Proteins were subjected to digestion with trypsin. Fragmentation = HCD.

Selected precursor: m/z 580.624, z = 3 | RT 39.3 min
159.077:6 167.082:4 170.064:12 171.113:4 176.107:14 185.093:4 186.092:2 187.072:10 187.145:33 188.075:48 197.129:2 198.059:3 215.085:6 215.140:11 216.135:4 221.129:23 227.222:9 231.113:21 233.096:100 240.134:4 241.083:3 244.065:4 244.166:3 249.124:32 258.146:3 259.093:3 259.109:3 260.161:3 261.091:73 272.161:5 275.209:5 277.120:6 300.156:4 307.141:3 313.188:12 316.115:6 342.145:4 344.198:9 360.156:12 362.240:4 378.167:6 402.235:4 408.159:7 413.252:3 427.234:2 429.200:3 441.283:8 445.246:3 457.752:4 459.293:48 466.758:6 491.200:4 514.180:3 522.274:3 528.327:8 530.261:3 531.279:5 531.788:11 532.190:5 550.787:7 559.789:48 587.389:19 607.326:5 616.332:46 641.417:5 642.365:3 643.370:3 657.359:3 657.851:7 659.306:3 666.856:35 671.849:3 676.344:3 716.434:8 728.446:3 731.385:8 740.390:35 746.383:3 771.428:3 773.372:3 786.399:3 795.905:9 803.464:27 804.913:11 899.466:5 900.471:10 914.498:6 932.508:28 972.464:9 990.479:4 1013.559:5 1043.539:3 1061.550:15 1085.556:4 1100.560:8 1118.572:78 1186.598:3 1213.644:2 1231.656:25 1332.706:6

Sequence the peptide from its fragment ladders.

The precursor m/z of 580.624 at charge 3+ translates to a neutral mass of 1738.850 Da.

y ladder as read from the C-terminus, with water plus a proton (19.018) as the base:
y2 275.209: +256.191 = possibly K + K
y3 362.240: +87.031 = S
y4 459.293: +97.053 = P
y5 587.389: +128.096 = K
y6 716.434: +129.045 = E
y7 803.464: +87.030 = S
y8 932.508: +129.044 = E
y9 1061.550: +129.042 = E
y10 1118.572: +57.022 = G
y11 1231.656: +113.084 = L/I
y12 1332.706: +101.050 = T
Last y ion to whole peptide (MH+): 407.15 = an unread stretch

The b-ion series, read from the N-terminus, with a start of 1.007 (one proton):
b2 261.091: +260.084 = a gap that may be E + M (this step gives no order)
b3 408.159: +147.068 = F

Putting the steps together: <gap 260.084>FTLGEESEKPS<gap 256.191>. This is not a full sequence. L is written for L/I.

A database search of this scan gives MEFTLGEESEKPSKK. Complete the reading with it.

260.084: ME, 260.083 by calculation
256.191: KK, 256.190 by calculation
Total: 1738.845 Da calculated, 1738.850 Da from the precursor.

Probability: 0.99
Annotation: 159.08 -> GE-28 internal; 167.08 -> PS-18 internal; 171.11 -> LG internal; 185.09 -> PS internal; 187.07 -> GE internal; 187.15 -> TL-28 internal; 197.13 -> TL-18 internal; 215.14 -> TL internal; 216.14 -> SK internal; 221.13 -> FT-28 internal; 231.11 -> FT-18 internal; 233.10 -> a(2); 240.13 -> EK-18 internal; 241.08 -> EE-18 internal; 249.12 -> FT internal; 258.15 -> EK internal; 259.09 -> EE internal; 259.11 -> EF-18 internal; 261.09 -> b(2); 272.16 -> TLG internal; 275.21 -> y(2); 277.12 -> EF internal; 300.16 -> LGE internal; 313.19 -> KPS internal; 316.12 -> GEE internal; 360.16 -> EFT-18 internal; 362.24 -> y(3); 378.17 -> EFT internal; 402.24 -> y(7)^2+; 408.16 -> b(3); 429.20 -> LGEE internal; 441.28 -> y(4)-18; 457.75 -> y(8)-18^2+; 459.29 -> y(4); 466.76 -> y(8)^2+; 491.20 -> b(4)-18; 522.27 -> y(9)-18^2+; 531.28 -> y(9)^2+; 550.79 -> y(10)-18^2+; 559.79 -> y(10)^2+; 587.39 -> y(5); 607.33 -> y(11)-18^2+; 616.33 -> y(11)^2+; 657.85 -> y(12)-18^2+; 666.86 -> y(12)^2+; 716.43 -> y(6); 731.39 -> y(13)-18^2+; 740.39 -> y(13)^2+; 795.91 -> y(14)-18^2+; 803.46 -> y(7); 804.91 -> y(14)^2+; 914.50 -> y(8)-18; 932.51 -> y(8); 1043.54 -> y(9)-18; 1061.55 -> y(9); 1100.56 -> y(10)-18; 1118.57 -> y(10); 1213.64 -> y(11)-18; 1231.66 -> y(11); 1332.71 -> y(12)